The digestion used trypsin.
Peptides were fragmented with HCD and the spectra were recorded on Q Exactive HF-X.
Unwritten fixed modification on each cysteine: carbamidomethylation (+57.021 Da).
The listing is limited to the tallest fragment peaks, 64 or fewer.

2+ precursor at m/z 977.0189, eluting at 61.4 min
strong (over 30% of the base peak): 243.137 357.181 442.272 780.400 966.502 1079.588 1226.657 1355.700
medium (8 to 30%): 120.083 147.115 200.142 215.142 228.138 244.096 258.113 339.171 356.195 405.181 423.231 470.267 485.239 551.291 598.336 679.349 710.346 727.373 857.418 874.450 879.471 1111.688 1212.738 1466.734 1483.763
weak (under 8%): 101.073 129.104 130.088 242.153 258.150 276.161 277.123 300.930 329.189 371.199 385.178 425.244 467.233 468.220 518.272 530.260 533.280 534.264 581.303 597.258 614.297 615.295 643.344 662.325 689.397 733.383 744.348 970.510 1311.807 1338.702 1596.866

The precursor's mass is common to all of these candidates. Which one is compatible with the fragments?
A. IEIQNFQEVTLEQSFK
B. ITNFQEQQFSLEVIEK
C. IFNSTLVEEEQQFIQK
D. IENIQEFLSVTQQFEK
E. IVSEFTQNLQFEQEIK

Choice D (IENIQEFLSVTQQFEK).

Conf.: 99%
Ion assignments:
mz,ion
101.073,immonium Q
120.083,immonium F
129.104,y1-H2O
130.088,y1-NH3
147.115,y1
200.142,internal NI-CO
215.142,a2
228.138,internal NI
242.153,internal IQ
243.137,b2
244.096,internal EN
258.113,internal QE
258.150,y2-H2O
276.161,y2
277.123,internal EF
329.189,a3
339.171,b3-H2O
356.195,internal NIQ
357.181,b3
371.199,internal IQE
405.181,internal QEF
423.231,y3
442.272,a4
470.267,b4
485.239,internal ENIQ
533.280,y4-H2O
534.264,y4-NH3
551.291,y4
581.303,b5-NH3
662.325,y5-NH3
679.349,y5
710.346,b6-NH3
727.373,b6
733.383,y12-H2O^2
780.400,y6
857.418,b7-NH3
874.450,b7
879.471,y7
966.502,y8
970.510,b8-NH3
1079.588,y9
1226.657,y10
1355.700,y11
1466.734,y12-NH3
1483.763,y12